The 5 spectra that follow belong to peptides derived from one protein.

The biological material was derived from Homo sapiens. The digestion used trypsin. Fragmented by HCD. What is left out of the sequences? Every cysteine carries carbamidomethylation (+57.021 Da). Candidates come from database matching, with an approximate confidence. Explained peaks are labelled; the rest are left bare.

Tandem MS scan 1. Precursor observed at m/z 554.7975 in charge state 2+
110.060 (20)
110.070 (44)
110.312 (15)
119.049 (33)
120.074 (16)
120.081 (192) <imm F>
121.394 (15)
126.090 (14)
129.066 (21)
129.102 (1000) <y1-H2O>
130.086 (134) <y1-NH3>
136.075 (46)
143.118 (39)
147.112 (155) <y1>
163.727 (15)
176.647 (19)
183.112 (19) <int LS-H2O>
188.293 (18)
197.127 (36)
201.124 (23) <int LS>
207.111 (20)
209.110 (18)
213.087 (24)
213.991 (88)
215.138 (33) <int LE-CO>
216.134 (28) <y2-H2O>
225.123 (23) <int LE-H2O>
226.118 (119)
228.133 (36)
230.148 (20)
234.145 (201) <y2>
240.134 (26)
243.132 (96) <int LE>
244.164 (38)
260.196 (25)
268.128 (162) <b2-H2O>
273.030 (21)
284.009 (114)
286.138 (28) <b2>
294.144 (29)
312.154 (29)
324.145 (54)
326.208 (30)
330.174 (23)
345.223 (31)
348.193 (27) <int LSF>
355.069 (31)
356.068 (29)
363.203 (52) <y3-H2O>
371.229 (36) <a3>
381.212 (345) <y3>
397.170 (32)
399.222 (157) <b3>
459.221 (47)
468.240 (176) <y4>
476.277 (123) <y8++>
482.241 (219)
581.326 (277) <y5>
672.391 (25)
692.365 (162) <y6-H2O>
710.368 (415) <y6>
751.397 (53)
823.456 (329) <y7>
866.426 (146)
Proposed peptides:
  (+42.01)-DKLELSFSK [99%]

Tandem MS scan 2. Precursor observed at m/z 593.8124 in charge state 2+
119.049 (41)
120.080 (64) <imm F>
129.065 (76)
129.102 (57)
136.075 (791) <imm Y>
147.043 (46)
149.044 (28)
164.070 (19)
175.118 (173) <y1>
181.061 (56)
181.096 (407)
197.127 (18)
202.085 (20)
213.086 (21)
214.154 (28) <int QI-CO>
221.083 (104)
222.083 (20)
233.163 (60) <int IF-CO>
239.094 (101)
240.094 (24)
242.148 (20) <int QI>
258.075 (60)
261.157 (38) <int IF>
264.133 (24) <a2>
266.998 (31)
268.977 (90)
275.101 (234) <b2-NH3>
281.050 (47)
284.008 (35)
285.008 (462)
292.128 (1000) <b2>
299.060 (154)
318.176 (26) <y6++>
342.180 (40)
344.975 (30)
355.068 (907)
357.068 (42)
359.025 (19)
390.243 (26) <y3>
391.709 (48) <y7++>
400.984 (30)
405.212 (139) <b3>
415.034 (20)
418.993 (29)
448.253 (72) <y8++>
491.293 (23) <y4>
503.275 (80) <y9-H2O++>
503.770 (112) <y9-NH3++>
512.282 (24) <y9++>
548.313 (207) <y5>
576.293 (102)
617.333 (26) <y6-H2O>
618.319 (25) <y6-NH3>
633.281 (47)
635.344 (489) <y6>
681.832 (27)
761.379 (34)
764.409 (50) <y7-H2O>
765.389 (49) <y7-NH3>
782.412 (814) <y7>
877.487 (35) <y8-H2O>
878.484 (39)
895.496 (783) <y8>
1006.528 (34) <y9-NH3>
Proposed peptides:
  YQIFSGTSKR [99%]

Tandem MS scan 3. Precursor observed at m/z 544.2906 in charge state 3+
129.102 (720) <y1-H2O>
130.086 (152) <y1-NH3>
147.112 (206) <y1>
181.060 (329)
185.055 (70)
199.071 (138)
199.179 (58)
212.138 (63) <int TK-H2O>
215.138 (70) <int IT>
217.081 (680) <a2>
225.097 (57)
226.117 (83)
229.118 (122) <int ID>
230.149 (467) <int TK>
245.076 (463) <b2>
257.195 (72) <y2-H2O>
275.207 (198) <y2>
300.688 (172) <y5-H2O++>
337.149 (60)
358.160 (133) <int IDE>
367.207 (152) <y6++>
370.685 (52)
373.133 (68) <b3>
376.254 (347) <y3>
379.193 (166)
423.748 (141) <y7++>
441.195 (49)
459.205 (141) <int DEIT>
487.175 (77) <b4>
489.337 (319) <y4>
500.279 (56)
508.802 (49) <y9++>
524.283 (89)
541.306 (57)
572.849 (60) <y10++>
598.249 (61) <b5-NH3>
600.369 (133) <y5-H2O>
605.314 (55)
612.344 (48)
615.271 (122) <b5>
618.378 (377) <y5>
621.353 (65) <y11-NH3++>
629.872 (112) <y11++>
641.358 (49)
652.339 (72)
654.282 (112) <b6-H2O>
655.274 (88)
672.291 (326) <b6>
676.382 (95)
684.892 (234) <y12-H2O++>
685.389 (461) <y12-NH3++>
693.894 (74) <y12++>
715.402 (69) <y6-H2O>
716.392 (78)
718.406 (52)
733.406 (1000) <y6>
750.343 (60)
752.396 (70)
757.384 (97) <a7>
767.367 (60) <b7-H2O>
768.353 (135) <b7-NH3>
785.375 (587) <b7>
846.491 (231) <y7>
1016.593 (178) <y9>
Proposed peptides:
  DEQNKGLIDEITKK [99%]

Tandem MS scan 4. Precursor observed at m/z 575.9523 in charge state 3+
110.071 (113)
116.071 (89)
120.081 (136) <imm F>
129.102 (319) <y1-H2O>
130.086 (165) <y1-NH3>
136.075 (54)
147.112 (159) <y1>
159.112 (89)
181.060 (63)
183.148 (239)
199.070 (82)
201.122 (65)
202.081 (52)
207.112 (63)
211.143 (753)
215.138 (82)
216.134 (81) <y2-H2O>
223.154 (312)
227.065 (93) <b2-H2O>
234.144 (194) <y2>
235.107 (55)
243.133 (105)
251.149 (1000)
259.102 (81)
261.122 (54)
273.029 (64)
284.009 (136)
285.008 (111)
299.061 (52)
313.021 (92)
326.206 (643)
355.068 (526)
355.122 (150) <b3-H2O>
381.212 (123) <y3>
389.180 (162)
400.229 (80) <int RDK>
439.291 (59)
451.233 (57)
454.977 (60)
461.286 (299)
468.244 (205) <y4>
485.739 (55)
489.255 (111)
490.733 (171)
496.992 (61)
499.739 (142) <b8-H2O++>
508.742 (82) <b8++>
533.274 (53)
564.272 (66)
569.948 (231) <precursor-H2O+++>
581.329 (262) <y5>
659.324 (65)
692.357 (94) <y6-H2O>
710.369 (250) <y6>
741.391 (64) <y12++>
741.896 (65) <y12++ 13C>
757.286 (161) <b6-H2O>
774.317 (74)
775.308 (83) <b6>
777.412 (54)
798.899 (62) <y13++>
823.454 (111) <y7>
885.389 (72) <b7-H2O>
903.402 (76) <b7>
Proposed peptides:
  EDQMRDKLELSFSK [99%]

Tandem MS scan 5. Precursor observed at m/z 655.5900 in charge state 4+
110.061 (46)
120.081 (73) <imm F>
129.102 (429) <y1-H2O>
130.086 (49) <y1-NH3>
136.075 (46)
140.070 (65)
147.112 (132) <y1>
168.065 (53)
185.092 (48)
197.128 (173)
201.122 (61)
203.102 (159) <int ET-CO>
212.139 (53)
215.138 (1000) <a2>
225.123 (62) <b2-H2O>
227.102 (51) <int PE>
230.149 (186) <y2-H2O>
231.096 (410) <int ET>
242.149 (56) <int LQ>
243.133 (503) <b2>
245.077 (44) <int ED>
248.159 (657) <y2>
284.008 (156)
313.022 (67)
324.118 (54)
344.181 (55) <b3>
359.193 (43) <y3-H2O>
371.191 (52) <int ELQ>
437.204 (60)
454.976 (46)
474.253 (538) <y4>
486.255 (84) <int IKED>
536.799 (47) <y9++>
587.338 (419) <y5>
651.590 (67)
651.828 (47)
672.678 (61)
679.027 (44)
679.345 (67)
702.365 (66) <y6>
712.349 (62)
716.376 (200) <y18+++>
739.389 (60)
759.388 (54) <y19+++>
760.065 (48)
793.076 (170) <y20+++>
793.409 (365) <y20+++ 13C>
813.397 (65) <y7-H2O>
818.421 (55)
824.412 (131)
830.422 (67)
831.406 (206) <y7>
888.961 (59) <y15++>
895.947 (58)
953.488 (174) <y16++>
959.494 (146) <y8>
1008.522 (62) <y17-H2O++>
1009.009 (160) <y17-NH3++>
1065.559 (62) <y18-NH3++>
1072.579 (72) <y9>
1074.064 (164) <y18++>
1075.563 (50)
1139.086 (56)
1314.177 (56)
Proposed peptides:
  LETELQEATKEFQIKEDIPETK [99%]

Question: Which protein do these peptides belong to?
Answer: N-myc-interactor (NMI, Q13287).

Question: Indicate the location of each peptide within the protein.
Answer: DEQNKGLIDEITKK (23-36), LETELQEATKEFQIKEDIPETK (47-68), EDQMRDKLELSFSK (170-183), DKLELSFSK (175-183), YQIFSGTSKR (246-255).

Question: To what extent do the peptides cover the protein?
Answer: Residue count: 60 covered of 307 total (20%).